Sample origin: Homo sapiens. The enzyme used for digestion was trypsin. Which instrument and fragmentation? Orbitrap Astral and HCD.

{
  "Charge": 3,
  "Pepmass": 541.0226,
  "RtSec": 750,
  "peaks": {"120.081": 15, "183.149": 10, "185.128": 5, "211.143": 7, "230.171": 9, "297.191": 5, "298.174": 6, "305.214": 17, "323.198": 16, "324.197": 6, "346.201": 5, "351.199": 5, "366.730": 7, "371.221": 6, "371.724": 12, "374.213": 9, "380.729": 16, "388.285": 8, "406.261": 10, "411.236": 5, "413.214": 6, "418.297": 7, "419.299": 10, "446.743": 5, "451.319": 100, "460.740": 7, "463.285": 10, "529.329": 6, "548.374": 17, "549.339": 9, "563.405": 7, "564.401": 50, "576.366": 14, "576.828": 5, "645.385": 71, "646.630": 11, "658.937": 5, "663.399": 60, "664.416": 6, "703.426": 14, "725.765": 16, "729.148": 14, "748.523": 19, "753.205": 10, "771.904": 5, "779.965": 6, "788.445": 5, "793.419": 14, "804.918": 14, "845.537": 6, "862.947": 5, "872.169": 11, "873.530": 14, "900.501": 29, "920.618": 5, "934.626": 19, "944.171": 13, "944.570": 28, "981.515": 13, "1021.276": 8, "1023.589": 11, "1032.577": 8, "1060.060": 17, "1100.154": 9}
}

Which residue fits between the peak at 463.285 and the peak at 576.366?
The separation is 113.081, consistent with leucine or isoleucine (L/I) at residue mass 113.084.

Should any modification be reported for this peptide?
Yes, the peptide has a TMTpro tag on the N-terminus and a TMTpro tag on K10.

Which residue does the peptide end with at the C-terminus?
Lysine [K].

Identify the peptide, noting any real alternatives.
(tmtpro)-TGISPLALIK(tmtpro)
Reliability: confident, 99%

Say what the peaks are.
int PL-28 at 183.15 | int LA at 185.13 | int PL at 211.14 | int ISP at 298.17 | intact tag at 305.21 | b1 at 406.26 | y1 at 451.32 | b2 at 463.29 | a3 at 548.37 | y2 at 564.40 | b3 at 576.37 | b4-18 at 645.39 | b4 at 663.40 | y4 at 748.52 | a6 at 845.54 | b6 at 873.53 | b7 at 944.57

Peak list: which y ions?
y1, y2 and y4.

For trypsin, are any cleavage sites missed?
Missed sites: 0.

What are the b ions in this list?
b1, b2, b3, b4, b6 and b7.